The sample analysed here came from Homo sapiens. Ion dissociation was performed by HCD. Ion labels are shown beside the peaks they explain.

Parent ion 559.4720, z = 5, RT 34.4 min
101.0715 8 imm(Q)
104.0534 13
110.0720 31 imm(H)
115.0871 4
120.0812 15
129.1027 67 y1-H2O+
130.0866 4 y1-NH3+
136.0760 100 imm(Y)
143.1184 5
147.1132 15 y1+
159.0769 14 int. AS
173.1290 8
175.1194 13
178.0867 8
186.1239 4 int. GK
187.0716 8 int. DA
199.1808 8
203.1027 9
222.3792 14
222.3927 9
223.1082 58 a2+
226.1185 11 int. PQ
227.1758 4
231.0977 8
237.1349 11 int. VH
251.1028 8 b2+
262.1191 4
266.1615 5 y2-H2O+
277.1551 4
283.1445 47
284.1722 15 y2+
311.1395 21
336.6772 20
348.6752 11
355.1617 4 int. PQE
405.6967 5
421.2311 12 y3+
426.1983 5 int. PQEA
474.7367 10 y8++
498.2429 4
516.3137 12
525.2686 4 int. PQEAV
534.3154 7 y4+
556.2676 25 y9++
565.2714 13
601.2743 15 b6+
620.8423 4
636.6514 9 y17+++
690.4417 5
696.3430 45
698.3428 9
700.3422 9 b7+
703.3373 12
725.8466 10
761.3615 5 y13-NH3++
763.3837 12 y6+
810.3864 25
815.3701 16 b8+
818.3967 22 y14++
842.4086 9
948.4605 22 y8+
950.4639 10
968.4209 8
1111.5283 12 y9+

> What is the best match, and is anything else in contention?
SYVHGGVDASGKPQEAVYGQNDIHHK
Confidence: 99%

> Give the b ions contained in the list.
b2, b6, b7 and b8.